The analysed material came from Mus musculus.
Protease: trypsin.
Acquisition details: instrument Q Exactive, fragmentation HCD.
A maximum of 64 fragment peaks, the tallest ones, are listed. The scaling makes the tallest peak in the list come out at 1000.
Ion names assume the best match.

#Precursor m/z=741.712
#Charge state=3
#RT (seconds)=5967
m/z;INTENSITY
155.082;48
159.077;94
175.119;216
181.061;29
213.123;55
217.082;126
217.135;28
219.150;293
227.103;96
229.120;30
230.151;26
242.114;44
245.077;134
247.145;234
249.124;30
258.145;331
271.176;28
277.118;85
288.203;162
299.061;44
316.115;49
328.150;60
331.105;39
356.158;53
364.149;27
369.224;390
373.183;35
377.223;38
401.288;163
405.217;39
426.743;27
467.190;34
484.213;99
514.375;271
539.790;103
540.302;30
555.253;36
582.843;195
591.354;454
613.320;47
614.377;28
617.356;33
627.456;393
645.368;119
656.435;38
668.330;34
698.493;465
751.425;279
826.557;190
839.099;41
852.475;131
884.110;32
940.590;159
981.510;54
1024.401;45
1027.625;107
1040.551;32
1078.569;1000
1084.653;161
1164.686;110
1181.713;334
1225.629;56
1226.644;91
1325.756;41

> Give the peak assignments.
175.12 is y1 +R, 288.20 is y2 +L, 401.29 is y3 +L, 514.38 is y4 +L, 627.46 is y5 +L, 698.49 is y6 +A, 826.56 is y7 +Q, 940.59 is y8 +N, 1027.63 is y9 +S, 1084.65 is y10 +G, 1181.71 is y11 +P, 591.35 is y11 2+, 1325.76 is y13 +GS, 247.15 is b2 +VF, 271.18 is y2-NH3, 1164.69 is y11-NH3, 582.84 is y11-NH3 2+, 1024.40 is b10-H2O, 219.15 is a2, 155.08 is internal PG, 217.08 is internal ES, 242.11 is internal GSP, 249.12 is internal FE-CO, 277.12 is internal FE, 356.16 is internal PGSN, 364.15 is internal FES, 484.21 is internal PGSNQ, 555.25 is internal PGSNQA

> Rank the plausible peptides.
VFESTC(+57.02)SSGSPGSNQALLLLR (firm)
Apparently also in the isolation window: TGVFPETPWVPPR, 2+, precursor 741.89. Ions: 159.08 is b2, 258.15 is b3, 369.22 is y3, 405.22 is b4, 751.43 is y6, 852.48 is y7, 1078.57 is y9